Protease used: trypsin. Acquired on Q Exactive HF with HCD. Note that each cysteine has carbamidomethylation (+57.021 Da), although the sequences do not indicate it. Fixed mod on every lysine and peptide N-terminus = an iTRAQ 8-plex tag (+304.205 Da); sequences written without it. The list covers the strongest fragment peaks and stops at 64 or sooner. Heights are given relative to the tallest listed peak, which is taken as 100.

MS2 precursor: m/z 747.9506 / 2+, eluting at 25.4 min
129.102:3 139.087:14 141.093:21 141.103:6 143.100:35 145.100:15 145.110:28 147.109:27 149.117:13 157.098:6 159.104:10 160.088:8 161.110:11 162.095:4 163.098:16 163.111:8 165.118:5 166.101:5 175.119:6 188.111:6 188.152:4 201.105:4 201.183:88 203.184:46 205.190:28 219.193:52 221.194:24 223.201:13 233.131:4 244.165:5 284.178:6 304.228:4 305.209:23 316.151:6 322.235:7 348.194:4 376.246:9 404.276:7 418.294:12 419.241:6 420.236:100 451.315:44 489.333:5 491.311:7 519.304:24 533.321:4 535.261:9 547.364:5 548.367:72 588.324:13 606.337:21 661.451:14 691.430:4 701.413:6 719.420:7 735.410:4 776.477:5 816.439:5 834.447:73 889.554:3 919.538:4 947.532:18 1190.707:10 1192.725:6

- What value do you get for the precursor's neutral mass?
  (m/z − 1.00728) × 2 = 1493.887 Da.

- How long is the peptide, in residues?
  A total of 8 residues.

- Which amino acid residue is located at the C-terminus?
  K, that is, lysine.

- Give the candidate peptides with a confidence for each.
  {"DVSIN(deam)IPK": 0.99}

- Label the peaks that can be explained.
  305.209 intact tag
316.151 int(SIN(deam))
420.236 b1
451.315 y1
491.311 a2
519.304 b2
548.367 y2
588.324 b3-H2O
606.337 b3
661.451 y3
691.430 a4
701.413 b4-H2O
719.420 b4
776.477 y4
816.439 b5-H2O
834.447 b5
889.554 y5
919.538 a6
947.532 b6

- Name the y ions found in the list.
  y1, y2, y3, y4 and y5.

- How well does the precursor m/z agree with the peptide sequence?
  Calculation gives m/z 747.9530, hence an error of -3.2 ppm.